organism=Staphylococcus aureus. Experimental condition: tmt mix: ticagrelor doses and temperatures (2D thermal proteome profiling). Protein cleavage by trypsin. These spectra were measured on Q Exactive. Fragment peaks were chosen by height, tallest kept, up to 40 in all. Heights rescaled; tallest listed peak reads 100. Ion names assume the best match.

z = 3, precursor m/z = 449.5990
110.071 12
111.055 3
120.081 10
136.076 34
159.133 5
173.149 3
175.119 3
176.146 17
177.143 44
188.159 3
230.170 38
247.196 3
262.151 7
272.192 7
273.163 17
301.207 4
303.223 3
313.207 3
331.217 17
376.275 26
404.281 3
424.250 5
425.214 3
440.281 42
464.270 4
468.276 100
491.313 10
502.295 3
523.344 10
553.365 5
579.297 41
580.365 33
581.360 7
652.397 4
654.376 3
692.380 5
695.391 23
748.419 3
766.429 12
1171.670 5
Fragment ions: {"376.275": "y_1 +K(+229.16)", "523.344": "y_2 +F", "580.365": "y_3 +G", "695.391": "y_4 +N(+0.98)", "766.429": "y_5 +A", "331.217": "b_1 +(+229.16)-T", "468.276": "b_2 +H", "581.360": "b_3 +L", "652.397": "b_4 +A", "303.223": "a_1", "440.281": "a_2", "553.365": "a_3", "110.071": "imm H", "120.081": "imm F", "230.170": "tag ion"}
Assignment: (+229.16)-THLAN(+0.98)GFK(+229.16) [99%]
Modifications: a TMT 6/10/11-plex tag on the N-terminus, deamidation on N5 and a TMT 6/10/11-plex tag on K8; Formula: C56[13C]8H101N13[15N]2O16; Calculated monoisotopic mass: 1345.7760 Da; Stretches of unproven order: none